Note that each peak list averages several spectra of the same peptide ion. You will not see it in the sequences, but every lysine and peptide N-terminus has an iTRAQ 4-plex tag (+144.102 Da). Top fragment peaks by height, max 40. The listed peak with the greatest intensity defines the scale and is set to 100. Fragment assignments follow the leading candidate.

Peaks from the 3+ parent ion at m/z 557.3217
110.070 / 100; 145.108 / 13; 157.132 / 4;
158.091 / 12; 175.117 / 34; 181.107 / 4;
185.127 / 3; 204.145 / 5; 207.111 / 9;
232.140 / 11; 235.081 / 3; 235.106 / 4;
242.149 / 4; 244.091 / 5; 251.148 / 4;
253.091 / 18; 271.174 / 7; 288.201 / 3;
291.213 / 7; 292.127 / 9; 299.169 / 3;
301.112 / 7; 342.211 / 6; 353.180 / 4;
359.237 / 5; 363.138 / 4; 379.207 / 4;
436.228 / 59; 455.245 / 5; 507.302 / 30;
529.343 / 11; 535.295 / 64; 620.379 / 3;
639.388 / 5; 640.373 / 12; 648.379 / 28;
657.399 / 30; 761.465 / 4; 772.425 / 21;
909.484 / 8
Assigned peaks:
175.12 → y_1 +R
288.20 → y_2 +L
359.24 → y_3 +A
529.34 → y_5 +GI
657.40 → y_6 +Q
772.43 → y_7 +D
909.48 → y_8 +H
455.25 → y_8++
232.14 → b_1 +S
379.21 → b_2 +F
436.23 → b_3 +G
535.30 → b_4 +V
648.38 → b_5 +L
761.47 → b_6 +I
158.09 → y_1-NH3
271.17 → y_2-NH3
342.21 → y_3-NH3
640.37 → y_6-NH3
204.15 → a_1
507.30 → a_4
620.38 → a_5
157.13 → int IA-CO
185.13 → int IA
242.15 → int GIA
244.09 → int DQ
251.15 → int IH
253.09 → int HD
299.17 → int QGI
301.11 → int DQG
110.07 → immonium H
145.11 → intact tag
Peptide call: SFGVLIHDQGIALR
Certainty: very high
Could also be: none
Modified residues: only the fixed ones; Intensity explained: 91%; Backbone bonds with an ion: 12 of 13; Protein match: 2-Cys peroxiredoxin BAS1, chloroplastic (BAS1, Q96291); Location: 182-195; Taxon: Arabidopsis thaliana; Order not fixed by the main ion series: G10-I11

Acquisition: Source species: Arabidopsis thaliana. Dissociation method: HCD.